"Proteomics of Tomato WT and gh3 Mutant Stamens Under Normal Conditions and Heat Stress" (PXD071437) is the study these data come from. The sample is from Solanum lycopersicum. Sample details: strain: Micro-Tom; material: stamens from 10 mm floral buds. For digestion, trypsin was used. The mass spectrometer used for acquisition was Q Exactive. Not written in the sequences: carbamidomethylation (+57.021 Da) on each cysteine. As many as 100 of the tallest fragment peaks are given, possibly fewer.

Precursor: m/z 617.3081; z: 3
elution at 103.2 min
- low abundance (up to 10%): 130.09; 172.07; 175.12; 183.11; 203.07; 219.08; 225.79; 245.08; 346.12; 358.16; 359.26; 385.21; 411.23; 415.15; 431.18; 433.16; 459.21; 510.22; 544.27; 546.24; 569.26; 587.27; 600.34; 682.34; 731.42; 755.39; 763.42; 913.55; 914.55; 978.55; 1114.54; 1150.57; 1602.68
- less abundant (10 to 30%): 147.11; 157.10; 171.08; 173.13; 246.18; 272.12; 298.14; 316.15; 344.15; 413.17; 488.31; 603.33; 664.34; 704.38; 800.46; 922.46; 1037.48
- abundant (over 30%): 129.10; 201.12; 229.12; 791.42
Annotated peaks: 147.11 (y1 +K), 246.18 (y2 +V), 359.26 (y3 +L), 488.31 (y4 +E), 603.33 (y5 +D), 704.38 (y6 +T), 791.42 (y7 +S), 922.46 (y8 +M), 1037.48 (y9 +D), 1150.57 (y10 +L), 157.10 (b2 +GV), 272.12 (b3 +D), 385.21 (b4 +L), 587.27 (b6 +DS), 130.09 (y1-NH3), 569.26 (b6-H2O), 682.34 (b7-H2O), 129.10 (a2), 173.13 (int SL-CO), 183.11 (int SL-H2O), 201.12 (int SL), 203.07 (int DS), 219.08 (int MS), 229.12 (int DL), 245.08 (int DE), 298.14 (int LDS-H2O), 316.15 (int LDS), 344.15 (int DLD), 346.12 (int TDE), 358.16 (int DEL), 431.18 (int DLDS), 433.16 (int STDE), 459.21 (int TDEL)
Likeliest peptide: GVDLDSLLDMSTDELVK - almost certain, 99%
Mods: none
Theoretical neutral mass: 1848.9027 Da
Cleavages seen: 14 of 16
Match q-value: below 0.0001
Measured neutral mass: 1848.902 Da